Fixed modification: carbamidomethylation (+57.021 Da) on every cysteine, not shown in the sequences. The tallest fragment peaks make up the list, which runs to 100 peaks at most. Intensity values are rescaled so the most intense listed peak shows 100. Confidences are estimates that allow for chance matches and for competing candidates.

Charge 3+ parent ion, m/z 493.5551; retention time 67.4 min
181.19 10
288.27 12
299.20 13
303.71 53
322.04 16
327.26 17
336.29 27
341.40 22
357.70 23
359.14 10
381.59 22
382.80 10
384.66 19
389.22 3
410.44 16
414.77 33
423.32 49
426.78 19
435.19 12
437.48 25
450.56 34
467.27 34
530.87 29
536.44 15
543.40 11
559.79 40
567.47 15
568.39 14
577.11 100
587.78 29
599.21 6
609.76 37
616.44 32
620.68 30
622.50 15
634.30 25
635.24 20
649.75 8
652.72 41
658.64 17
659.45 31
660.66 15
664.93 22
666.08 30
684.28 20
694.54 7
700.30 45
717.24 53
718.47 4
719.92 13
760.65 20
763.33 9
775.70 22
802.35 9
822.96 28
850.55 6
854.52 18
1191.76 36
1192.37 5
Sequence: FVNWNTGDPSGER (fairly confident, 90%)
Modifications: none
Chemical formula: C64H91N19O22
Precursor mass error: -10.2 ppm
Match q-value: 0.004
From protein: Macrophage mannose receptor 1 (MRC1, P22897)
Taxon: Homo sapiens
Residues whose order the peaks leave open: V2-T6, D8-E12
Matched peaks:
m/z 181.19: y(3)^2+ or b(3)^2+
m/z 359.14: y(7)^2+
m/z 381.59: b(6)^2+
m/z 410.44: b(7)^2+
m/z 559.79: y(10)^2+ or b(10)^2+
m/z 652.72: b(12)^2+
m/z 666.08: y(12)^2+
m/z 717.24: y(7)

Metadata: The sample was prepared from Homo sapiens. Sample details: material: blood plasma, immunodepleted of 14 abundant proteins. Digestion: trypsin. The spectra come from LTQ Orbitrap Elite, and fragmentation was by CID. The fragment scans are low resolution (about ±0.5 m/z).